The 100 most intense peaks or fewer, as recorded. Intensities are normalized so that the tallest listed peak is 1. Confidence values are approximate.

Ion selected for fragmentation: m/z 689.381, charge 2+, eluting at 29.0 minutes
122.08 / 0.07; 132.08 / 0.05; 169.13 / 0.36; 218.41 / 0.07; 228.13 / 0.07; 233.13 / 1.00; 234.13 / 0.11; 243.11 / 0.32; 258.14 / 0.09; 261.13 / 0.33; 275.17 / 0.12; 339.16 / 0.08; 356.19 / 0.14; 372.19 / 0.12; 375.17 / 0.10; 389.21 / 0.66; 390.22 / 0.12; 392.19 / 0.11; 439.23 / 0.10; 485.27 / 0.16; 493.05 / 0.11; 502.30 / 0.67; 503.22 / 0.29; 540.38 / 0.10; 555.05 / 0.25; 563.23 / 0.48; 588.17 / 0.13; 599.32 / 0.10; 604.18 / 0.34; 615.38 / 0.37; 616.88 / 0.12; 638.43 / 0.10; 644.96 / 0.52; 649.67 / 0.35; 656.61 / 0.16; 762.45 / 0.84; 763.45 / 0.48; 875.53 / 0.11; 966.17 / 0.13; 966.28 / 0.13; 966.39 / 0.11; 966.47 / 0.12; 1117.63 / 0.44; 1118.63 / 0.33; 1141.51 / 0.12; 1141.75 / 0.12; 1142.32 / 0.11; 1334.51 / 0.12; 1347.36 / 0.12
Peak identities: 275.17 y2 +QK, 389.21 y3 +N, 502.30 y4 +I, 615.38 y5 +I, 762.45 y6 +F, 875.53 y7 +I, 1117.63 y9 +NQ, 261.13 b2 +M(ox)I, 375.17 b3 +N, 503.22 b4 +Q, 258.14 y2-17, 372.19 y3-17, 485.27 y4-17, 439.23 b4-64, 233.13 a2, 228.13 internal IN, 243.11 internal NQ, 356.19 internal INQ, 234.13 a2 13C, 390.22 y3 13C, 763.45 y6 13C, 1118.63 y9 13C
Leading candidate: M(ox)INQIFIINQK (firm, 99%)
Mods: oxidation on M1 | Elemental formula: C62H104N16O17S | Share of listed intensity explained: 60% | Bond coverage: 8 of 10 | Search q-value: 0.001 | From protein: Adaptin (SS50377_13753, V6LR53) | Residues: 1-11

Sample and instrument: organism=Spironucleus salmonicida. Sample details: extract: native anti-HA co-immunoprecipitation eluate. Digestion protease: trypsin. MS used: Orbitrap Fusion Lumos.